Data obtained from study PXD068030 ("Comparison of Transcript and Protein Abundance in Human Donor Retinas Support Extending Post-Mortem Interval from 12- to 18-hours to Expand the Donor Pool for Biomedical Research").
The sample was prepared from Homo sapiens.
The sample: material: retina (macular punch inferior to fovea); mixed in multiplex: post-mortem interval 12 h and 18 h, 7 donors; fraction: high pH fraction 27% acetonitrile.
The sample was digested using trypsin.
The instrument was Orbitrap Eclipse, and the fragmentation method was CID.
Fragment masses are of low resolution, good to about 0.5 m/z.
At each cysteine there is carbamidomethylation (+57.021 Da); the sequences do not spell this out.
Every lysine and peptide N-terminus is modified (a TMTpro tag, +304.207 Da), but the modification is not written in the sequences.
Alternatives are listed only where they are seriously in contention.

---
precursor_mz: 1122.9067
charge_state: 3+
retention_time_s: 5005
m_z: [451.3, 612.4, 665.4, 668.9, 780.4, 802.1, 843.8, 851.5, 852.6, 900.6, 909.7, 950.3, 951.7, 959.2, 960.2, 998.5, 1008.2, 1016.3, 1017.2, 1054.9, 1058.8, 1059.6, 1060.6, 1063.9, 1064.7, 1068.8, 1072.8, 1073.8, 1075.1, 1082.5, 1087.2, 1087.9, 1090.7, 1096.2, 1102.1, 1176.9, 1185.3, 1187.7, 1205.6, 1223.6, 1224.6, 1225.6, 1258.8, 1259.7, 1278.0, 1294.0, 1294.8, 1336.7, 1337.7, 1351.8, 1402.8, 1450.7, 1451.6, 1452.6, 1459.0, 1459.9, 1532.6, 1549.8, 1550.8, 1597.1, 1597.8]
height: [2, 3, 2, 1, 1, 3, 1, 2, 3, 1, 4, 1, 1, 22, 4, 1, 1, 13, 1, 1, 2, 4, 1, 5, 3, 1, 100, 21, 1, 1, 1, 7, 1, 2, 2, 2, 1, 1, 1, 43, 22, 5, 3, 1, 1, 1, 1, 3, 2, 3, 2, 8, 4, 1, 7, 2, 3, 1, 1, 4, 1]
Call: HLDYLIQATNETNVNIPQM(ox)ADTLFER (99%)
Modifications: oxidation on M19 | Molecular formula: C141[13C]7H233N37[15N]2O48S | Monoisotopic mass: 3365.6886 Da | Backbone bonds with an ion: 11 of 25 | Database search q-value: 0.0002 | Protein: Clathrin coat assembly protein AP180 (SNAP91, O60641) | Protein positions: 41-66 | Neutral mass: 3365.698 Da | Order not shown by the fragments: H1-I6, Q7-E11, P17-D21, T22-L23
Peaks accounted for:
y3 451.3
y10(2+) 612.4
b11(2+) 802.1
b12(2+) 852.6
b13(2+) 909.7
b14(2+) 959.2
b15(2+) 1016.3
b6 1059.6
b6 M+1 1060.6
b16(2+) 1072.8
y10 1223.6
y10 M+1 1224.6
y11 1336.7
y11 M+1 1337.7
b21(2+) 1351.8
y12 1450.7
y12 M+1 1451.6
b23(2+) 1459.0
b24(2+) 1532.6
y13 1549.8
y13 M+1 1550.8
b25(2+) 1597.1